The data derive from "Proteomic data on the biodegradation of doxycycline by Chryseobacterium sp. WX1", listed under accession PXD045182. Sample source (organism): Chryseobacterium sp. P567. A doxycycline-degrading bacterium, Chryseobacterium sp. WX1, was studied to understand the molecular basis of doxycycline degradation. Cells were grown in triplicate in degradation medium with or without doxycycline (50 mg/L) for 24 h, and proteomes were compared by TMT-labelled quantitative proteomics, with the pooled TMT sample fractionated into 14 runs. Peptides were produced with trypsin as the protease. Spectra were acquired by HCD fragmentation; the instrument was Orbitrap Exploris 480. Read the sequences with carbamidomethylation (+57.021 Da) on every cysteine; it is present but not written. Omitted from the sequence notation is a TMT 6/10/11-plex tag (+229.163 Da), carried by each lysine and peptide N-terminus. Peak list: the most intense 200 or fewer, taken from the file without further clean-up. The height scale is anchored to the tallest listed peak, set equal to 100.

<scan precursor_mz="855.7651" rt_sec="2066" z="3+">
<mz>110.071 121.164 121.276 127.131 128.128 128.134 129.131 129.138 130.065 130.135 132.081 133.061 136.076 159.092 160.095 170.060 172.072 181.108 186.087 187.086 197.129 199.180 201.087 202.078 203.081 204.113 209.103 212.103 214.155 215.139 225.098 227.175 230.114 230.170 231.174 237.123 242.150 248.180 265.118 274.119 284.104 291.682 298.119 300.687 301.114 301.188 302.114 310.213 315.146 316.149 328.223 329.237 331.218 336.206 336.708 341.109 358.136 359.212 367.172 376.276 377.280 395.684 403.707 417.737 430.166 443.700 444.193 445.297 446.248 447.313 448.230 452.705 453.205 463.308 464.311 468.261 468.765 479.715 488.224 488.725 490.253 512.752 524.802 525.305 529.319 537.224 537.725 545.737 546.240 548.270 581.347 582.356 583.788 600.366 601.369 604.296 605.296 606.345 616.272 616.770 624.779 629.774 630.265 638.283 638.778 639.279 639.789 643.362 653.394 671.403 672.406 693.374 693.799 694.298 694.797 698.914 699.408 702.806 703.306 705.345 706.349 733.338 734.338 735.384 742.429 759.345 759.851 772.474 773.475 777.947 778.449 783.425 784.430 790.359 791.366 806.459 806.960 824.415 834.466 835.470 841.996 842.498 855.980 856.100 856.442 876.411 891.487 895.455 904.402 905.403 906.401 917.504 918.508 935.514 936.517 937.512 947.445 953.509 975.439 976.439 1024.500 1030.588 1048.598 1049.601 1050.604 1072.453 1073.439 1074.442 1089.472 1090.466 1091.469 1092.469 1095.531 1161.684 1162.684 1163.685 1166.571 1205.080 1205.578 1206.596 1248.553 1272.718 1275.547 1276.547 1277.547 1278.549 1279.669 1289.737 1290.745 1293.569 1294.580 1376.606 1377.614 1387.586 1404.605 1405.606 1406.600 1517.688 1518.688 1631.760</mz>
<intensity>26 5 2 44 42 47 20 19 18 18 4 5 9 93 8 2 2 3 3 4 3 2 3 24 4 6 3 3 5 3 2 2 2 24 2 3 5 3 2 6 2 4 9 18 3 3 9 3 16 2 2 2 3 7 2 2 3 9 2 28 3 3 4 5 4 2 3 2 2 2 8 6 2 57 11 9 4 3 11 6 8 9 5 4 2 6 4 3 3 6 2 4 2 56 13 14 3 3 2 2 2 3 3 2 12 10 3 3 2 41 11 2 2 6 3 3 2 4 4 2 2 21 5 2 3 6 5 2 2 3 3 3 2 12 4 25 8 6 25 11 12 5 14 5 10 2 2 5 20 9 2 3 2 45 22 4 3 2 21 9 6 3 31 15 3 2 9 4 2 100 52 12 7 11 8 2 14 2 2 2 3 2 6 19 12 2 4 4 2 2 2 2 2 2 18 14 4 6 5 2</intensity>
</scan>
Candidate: EMNEGNADWQIITYAHSK (99%)
Chemical formula: C107[13C]8H175N27[15N]2O35S | Monoisotopic mass: 2564.2735 Da | Error: -0.0 ppm | Share of listed intensity explained: 76% | Backbone bonds with an ion: 17 of 17 | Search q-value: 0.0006 | Precursor neutral mass: 2564.273 Da | Stretches of unproven order: none
Assignments: y1 at 376.276 | y2 at 463.308 | y3 at 600.366 | y3++ at 300.687 | y4 at 671.403 | y4++ at 336.206 | y5 at 834.466 | y5++ at 417.737 | y6 at 935.514 | y6++ at 468.261 | y7 at 1048.598 | y7++ at 524.802 | y8 at 1161.684 | y8++ at 581.347 | y9 at 1289.737 | b1 at 359.212 | b2 at 490.253 | b3 at 604.296 | b4 at 733.338 | b5 at 790.359 | b6 at 904.402 | b7 at 975.439 | b8 at 1090.466 | b9 at 1276.547 | b10 at 1404.605 | b11 at 1517.688 | y2-H2O at 445.297 | y3-H2O at 582.356 | y3-H2O++ at 291.682 | y4-H2O at 653.394 | y6-H2O at 917.504 | y7-H2O at 1030.588 | y9-NH3 at 1272.718 | y17-NH3++ at 1095.531 | b8-H2O at 1072.453 | b8-NH3 at 1073.439 | b10-NH3 at 1387.586 | a1 at 331.218 | a4 at 705.345 | a6 at 876.411 | a7 at 947.445 | a9 at 1248.553 | a10 at 1376.606 | GN internal at 172.072 | AH-CO internal at 181.108 | NA internal at 186.087 | IT-H2O internal at 197.129 | II-CO internal at 199.180 | AH internal at 209.103 | QI-CO internal at 214.155 | IT internal at 215.139 | HS internal at 225.098 | II internal at 227.175 | TY-CO internal at 237.123 | QI internal at 242.150 | TY internal at 265.118 | DW-CO internal at 274.119 | NEG internal at 301.114 | DW internal at 302.114 | IIT-H2O internal at 310.213 | WQ internal at 315.146 | IIT internal at 328.223 | GNAD internal at 358.136 | imm H at 110.071 | imm Y at 136.076 | imm W at 159.092 | intact tag at 230.170 | reporter ion at 127.131 | reporter ion at 128.128 | reporter ion at 128.134 | reporter ion at 129.131 | reporter ion at 129.138 | reporter ion at 130.135 | imm W isotope at 160.095 | intact tag isotope at 231.174 | y3++ isotope at 301.188 | WQ internal isotope at 316.149 | y4++ isotope at 336.708 | y1 isotope at 377.280 | y2 isotope at 464.311 | y6++ isotope at 468.765 | y7++ isotope at 525.305 | y3 isotope at 601.369 | b3 isotope at 605.296 | y4 isotope at 672.406 | a4 isotope at 706.349 | b4 isotope at 734.338 | b5 isotope at 791.366 | y5 isotope at 835.470 | b6 isotope at 905.403 | b6 2nd isotope at 906.401 | y6-H2O isotope at 918.508 | y6 isotope at 936.517 | y6 2nd isotope at 937.512 | b7 isotope at 976.439 | y7 isotope at 1049.601 | y7 2nd isotope at 1050.604 | b8-NH3 isotope at 1074.442 | b8 isotope at 1091.469 | b8 2nd isotope at 1092.469 | y8 isotope at 1162.684 | y8 2nd isotope at 1163.685 | b9 isotope at 1277.547 | b9 2nd isotope at 1278.549 | y9 isotope at 1290.745 | a10 isotope at 1377.614 | b10 isotope at 1405.606 | b10 2nd isotope at 1406.600 | b11 isotope at 1518.688